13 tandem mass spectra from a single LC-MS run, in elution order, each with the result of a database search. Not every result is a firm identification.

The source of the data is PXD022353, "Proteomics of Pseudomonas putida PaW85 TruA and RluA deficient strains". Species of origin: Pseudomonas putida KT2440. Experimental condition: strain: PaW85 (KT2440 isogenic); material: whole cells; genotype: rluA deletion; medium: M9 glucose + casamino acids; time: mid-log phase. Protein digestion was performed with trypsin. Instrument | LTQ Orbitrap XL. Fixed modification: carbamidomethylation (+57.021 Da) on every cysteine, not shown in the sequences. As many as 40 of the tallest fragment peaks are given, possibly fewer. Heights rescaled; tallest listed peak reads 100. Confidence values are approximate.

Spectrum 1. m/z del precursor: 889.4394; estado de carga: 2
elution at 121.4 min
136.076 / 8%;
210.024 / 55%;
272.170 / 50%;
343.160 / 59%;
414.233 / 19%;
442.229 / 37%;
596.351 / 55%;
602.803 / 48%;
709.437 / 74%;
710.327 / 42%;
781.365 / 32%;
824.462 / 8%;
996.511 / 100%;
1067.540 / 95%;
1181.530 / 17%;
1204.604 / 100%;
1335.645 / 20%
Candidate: VENVMHAGDDLPQVPR at M+1 (99%)
Modifications: none | Molecular formula: C75H121N23O25S | Theoretical neutral mass: 1775.8625 Da | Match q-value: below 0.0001 | Source protein: Arabinose 5-phosphate isomerase (kdsD, Q88P95) | Protein's organism: Pseudomonas putida
Matched peaks:
| m/z | ion |
|---|---|
| 272.170 | y2 |
| 343.160 | b3 |
| 414.233 | a4 |
| 442.229 | b4 |
| 596.351 | y5 |
| 602.803 | y11^2 |
| 709.437 | y6 |
| 710.327 | b6 |
| 781.365 | b7 |
| 824.462 | y7 |
| 996.511 | y9 |
| 1067.540 | y10 |
| 1181.530 | b11 |
| 1204.604 | y11 |
| 1335.645 | y12 |

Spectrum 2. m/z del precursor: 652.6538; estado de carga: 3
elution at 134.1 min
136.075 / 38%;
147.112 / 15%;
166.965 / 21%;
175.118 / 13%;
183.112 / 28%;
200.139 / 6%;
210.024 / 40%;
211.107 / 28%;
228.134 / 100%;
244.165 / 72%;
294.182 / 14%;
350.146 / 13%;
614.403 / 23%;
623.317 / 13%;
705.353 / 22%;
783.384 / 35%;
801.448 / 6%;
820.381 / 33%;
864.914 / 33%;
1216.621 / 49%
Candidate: LNYPDHPSLVDGQFEPK (85%); alternatively LNYPDHPSLVDGEFQPK (5%)
Modifications: none | Molecular formula: C89H130N22O28 | Theoretical neutral mass: 1954.9425 Da
Matched peaks (first sequence):
| m/z | ion |
|---|---|
| 136.075 | imm(Y) |
| 147.112 | y1 |
| 200.139 | a2 |
| 211.107 | b2-NH3 |
| 228.134 | b2 |
| 244.165 | y2 |
| 350.146 | internal-PDH |
| 705.353 | y6 |
| 783.384 | y14^2 |
| 820.381 | y7 |
| 864.914 | y15^2 |
| 1216.621 | y11 |

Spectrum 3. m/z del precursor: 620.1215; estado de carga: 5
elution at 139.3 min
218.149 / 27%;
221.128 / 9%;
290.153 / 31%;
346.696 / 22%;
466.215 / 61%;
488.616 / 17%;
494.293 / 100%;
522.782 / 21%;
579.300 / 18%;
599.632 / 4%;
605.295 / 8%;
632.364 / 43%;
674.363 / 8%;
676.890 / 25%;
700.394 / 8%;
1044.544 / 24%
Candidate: RDGHILVGSTLEHAGYDKTPTADALESLK at M+2 (35%); alternatively RDGHILVGSTLEHAGYDKTPTGEALESLK at M+2 (15%); alternatively RDGHILVGSTLEHAGYDKTPTEDALASLK at M+2 (10%); alternatively another sequence or form (40%)
Matched peaks (first sequence):
| m/z | ion |
|---|---|
| 290.153 | b5^2 |
| 346.696 | b6^2 |
| 466.215 | b4 |
| 522.782 | y10^2 |
| 579.300 | b5 |

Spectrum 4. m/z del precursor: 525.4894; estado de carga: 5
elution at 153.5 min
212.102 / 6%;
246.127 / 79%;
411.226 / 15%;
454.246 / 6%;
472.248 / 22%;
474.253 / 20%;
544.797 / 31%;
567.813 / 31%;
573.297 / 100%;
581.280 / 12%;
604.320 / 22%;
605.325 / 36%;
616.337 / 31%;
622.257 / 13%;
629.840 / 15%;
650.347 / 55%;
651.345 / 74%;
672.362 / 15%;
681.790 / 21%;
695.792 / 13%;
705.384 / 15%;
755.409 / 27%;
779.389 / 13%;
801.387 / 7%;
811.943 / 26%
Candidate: RSLDTPMVVLGTAHPVKFPEAVEK at M+2 (90%)
Modifications: none | Molecular formula: C118H193N31O34S | Theoretical neutral mass: 2620.4047 Da | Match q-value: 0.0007 | Source protein: Threonine synthase (thrC, Q88MU7) | Protein's organism: Pseudomonas putida
Matched peaks:
| m/z | ion |
|---|---|
| 472.248 | b4 |
| 573.297 | b5 |
| 755.409 | y14^2 |
| 801.387 | b7 |
| 811.943 | y15^2 |

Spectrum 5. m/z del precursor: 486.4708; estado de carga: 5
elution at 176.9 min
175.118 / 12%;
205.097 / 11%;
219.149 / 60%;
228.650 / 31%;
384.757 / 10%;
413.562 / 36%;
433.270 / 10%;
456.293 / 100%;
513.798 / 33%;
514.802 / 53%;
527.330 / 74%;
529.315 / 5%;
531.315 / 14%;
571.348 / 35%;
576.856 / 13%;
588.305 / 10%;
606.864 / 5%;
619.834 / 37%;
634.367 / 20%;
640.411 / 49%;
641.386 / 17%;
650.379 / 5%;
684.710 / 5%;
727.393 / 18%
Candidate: VFGATDGHKFVN(deam)GVLDKLAPALR at M+2 (90%)
Modifications: deamidation on N12 | Molecular formula: C111H176N30O31 | Theoretical neutral mass: 2425.3118 Da | Source protein: Transcription antitermination protein NusB (nusB, Q88QH5) | Protein's organism: Pseudomonas putida
Matched peaks:
| m/z | ion |
|---|---|
| 175.118 | y1 |
| 205.097 | internal-FG |
| 219.149 | a2 |
| 228.650 | y4^2 |
| 384.757 | y7^2 |
| 433.270 | y8-H2O^2 |
| 456.293 | y4 |
| 527.330 | y5 |
| 576.856 | y11^2 |
| 634.367 | y12^2 |
| 640.411 | y6 |
| 684.710 | y19^3 |
| 727.393 | y21^3 |

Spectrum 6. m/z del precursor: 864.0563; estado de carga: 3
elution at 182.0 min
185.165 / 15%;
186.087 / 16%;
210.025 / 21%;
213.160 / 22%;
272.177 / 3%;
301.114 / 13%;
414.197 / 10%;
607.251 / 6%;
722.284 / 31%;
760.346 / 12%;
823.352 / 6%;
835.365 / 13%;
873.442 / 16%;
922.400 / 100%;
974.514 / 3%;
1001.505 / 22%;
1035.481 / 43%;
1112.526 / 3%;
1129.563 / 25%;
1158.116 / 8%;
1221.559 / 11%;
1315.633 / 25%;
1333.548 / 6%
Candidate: IVMSCM(ox)TPASDGTWISIDDEESK at M+2 (50%); alternatively IVM(ox)SCMTPASDGTWISIDDEESK at M+2 (40%)
Source protein: NADH-quinone oxidoreductase subunit G (nuoG, Q88FH2) | Protein's organism: Pseudomonas putida
Matched peaks (first sequence):
| m/z | ion |
|---|---|
| 185.165 | a2 |
| 213.160 | b2 |
| 607.251 | y5 |
| 722.284 | y6 |
| 835.365 | y7 |
| 922.400 | y8 |
| 1035.481 | y9 |
| 1221.559 | y10 |

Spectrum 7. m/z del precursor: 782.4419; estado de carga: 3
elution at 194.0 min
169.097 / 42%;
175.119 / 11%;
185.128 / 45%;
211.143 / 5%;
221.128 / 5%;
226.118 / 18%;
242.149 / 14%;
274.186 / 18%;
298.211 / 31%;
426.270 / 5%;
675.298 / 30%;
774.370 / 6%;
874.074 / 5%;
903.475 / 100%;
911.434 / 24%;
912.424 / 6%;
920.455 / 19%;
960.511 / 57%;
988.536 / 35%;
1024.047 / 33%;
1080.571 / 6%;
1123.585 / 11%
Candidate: LALAGLPISAADKYPASLSGGMIK at M+1 (65%); alternatively LALAGLPLSAADKYPASLSGGMIK at M+1 (25%)
Matched peaks (first sequence):
| m/z | ion |
|---|---|
| 169.097 | internal-PA |
| 185.128 | b2 |
| 211.143 | internal-LP |
| 242.149 | internal-LAG |
| 298.211 | b3 |
| 426.270 | b5 |
| 903.475 | y18^2 |
| 960.511 | y10 |
| 988.536 | y20^2 |
| 1024.047 | y21^2 |
| 1123.585 | y11 |

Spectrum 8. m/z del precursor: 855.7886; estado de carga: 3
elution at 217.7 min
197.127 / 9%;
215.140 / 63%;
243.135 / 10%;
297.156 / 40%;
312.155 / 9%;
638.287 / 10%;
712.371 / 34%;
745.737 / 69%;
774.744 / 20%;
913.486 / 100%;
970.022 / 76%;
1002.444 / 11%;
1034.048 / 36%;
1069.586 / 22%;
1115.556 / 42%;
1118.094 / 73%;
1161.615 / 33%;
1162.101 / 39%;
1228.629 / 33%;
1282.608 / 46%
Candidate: ELSPAQISELMHLSDKLAGLNAAR at M+1 (85%); alternatively ELSPAQIAELM(ox)HLSDKLAGLNAAR at M+1 (5%)
Modifications: none | Molecular formula: C110H186N32O36S | Theoretical neutral mass: 2563.3428 Da | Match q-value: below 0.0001 | Source protein: UPF0246 protein PP_1289 (PP_1289, Q88NC3) | Protein's organism: Pseudomonas putida
Matched peaks (first sequence):
| m/z | ion |
|---|---|
| 215.140 | a2 |
| 243.135 | b2 |
| 297.156 | internal-PAQ |
| 312.155 | b3-H2O |
| 745.737 | y21^3 |
| 774.744 | y22^3 |
| 913.486 | y17^2 |
| 970.022 | y18^2 |
| 1034.048 | y19^2 |
| 1069.586 | y20^2 |
| 1118.094 | y21^2 |
| 1161.615 | y22^2 |

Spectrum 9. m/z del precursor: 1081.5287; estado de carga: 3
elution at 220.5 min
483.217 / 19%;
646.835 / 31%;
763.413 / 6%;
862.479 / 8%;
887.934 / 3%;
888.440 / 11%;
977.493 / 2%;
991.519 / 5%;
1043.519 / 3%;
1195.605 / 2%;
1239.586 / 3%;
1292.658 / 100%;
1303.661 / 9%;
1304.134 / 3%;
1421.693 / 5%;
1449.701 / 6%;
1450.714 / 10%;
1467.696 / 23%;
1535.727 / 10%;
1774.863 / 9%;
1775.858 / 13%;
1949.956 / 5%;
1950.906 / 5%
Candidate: IDPAQAMHLGQFSAPAANEPGFEVQAELFR at M+1 (85%); alternatively IDPAQAMHLGQFSAPAAN(deam)EPGFEVQAELFR (5%)
Modifications: none | Molecular formula: C145H217N39O44S | Theoretical neutral mass: 3240.5662 Da | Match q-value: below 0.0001 | Source protein: MutT/nudix family protein (PP_1062, Q88NZ1) | Protein's organism: Pseudomonas putida
Matched peaks (first sequence):
| m/z | ion |
|---|---|
| 483.217 | internal-PAANE |
| 646.835 | y11^2 |
| 763.413 | y6 |
| 862.479 | y7 |
| 887.934 | y16^2 |
| 888.440 | y16^2+i |
| 977.493 | b9 |
| 991.519 | y8 |
| 1195.605 | y10 |
| 1292.658 | y11 |
| 1304.134 | b25^2 |
| 1421.693 | y12 |
| 1449.701 | b14-H2O |
| 1450.714 | b14-H2O+i |
| 1467.696 | b14 |
| 1535.727 | y13 |
| 1774.863 | y16 |
| 1775.858 | y16+i |
| 1949.956 | b19 |

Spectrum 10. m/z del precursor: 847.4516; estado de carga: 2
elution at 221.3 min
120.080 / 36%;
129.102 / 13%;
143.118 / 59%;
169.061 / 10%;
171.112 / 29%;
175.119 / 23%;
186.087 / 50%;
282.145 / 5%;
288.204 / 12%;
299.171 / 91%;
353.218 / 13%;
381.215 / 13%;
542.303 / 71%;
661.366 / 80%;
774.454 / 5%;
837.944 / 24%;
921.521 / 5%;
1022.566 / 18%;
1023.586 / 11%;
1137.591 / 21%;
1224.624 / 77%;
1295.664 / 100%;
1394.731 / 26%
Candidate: QGLVASDTFLPFELR at M+1 (99%)
Modifications: none | Molecular formula: C78H121N19O23 | Theoretical neutral mass: 1691.8883 Da | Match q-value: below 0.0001 | Source protein: Ribonuclease Z (rnz, Q88FQ4) | Protein's organism: Pseudomonas putida
Matched peaks:
| m/z | ion |
|---|---|
| 120.080 | imm(F) |
| 143.118 | internal-GL-CO |
| 169.061 | b2-NH3 |
| 171.112 | internal-GL |
| 175.119 | y1 |
| 186.087 | b2 |
| 282.145 | b3-NH3 |
| 288.204 | y2 |
| 299.171 | b3 |
| 381.215 | b4-NH3 |
| 661.366 | y5 |
| 774.454 | y6 |
| 837.944 | p-H2O^2 |
| 921.521 | y7 |
| 1022.566 | y8 |
| 1137.591 | y9 |
| 1224.624 | y10 |
| 1295.664 | y11 |
| 1394.731 | y12 |

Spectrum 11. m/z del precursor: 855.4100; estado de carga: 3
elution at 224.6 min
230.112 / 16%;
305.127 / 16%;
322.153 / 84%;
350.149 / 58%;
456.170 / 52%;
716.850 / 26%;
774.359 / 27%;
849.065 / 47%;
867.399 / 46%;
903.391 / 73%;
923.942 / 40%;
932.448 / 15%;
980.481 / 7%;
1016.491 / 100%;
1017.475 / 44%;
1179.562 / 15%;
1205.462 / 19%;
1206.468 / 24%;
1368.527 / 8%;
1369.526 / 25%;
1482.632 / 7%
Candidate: QTGADMLLWDGACIVHEEFKSR at M+1 (90%)
Modifications: only the fixed ones | Molecular formula: C111H171N31O35S2 | Theoretical neutral mass: 2562.1995 Da | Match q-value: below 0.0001 | Source protein: Quinolinate synthase (nadA, A5VZW1) | Protein's organism: Pseudomonas putida
Matched peaks:
| m/z | ion |
|---|---|
| 230.112 | b2 |
| 456.170 | b5-NH3 |
| 716.850 | y12^2 |
| 774.359 | y13^2 |
| 849.065 | p-H2O^3 |
| 867.399 | y14^2 |
| 923.942 | y15^2 |
| 932.448 | y7 |
| 980.481 | y16^2 |
| 1016.491 | b9 |

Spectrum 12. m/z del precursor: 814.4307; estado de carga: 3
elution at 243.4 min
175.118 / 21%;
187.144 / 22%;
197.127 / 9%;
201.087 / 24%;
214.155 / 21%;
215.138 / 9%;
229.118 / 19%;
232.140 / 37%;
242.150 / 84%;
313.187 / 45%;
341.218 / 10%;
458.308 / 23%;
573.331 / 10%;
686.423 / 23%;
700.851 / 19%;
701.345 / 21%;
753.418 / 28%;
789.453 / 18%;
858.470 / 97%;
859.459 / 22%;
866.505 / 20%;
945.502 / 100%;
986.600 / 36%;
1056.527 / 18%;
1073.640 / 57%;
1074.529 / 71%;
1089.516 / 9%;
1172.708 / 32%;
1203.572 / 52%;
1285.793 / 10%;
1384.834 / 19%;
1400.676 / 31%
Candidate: LQALQAQILDAAEESGDLDLLGR at M+2 (99%)
Modifications: none | Molecular formula: C104H175N29O38 | Theoretical neutral mass: 2438.2653 Da | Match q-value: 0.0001 | Source protein: Molybdate transport regulator (modR, Q88QX4) | Protein's organism: Pseudomonas putida
Matched peaks:
| m/z | ion |
|---|---|
| 175.118 | y1 |
| 201.087 | internal-AE |
| 214.155 | a2 |
| 229.118 | internal-LD |
| 232.140 | y2 |
| 242.150 | b2 |
| 313.187 | b3 |
| 458.308 | y4 |
| 573.331 | y5 |
| 686.423 | y6 |
| 753.418 | b7 |
| 858.470 | y8 |
| 866.505 | b8 |
| 945.502 | y9 |
| 1056.527 | y10-H2O |
| 1074.529 | y10 |
| 1203.572 | y11 |

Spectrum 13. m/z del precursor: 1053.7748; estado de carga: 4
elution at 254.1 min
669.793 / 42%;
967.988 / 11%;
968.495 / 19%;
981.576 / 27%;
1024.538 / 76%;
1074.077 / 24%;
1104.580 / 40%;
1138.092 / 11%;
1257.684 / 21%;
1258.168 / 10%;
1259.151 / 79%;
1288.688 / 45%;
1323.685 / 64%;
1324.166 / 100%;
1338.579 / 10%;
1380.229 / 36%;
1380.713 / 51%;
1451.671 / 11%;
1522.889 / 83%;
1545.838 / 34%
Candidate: SQEEFFHTFNALLEGGQQVILTSDRYPKEIEGLEER at M+2 (60%); alternatively another sequence or form (40%)
Matched peaks:
| m/z | ion |
|---|---|
| 669.793 | b11^2 |
| 967.988 | y16^2 |
| 968.495 | y16^2+i |
| 1024.538 | y17^2 |
| 1074.077 | y18^2 |
| 1138.092 | y19^2 |
| 1259.151 | y22^2 |
| 1323.685 | y23^2 |
| 1338.579 | b11 |
| 1380.229 | y24^2 |
| 1451.671 | b12 |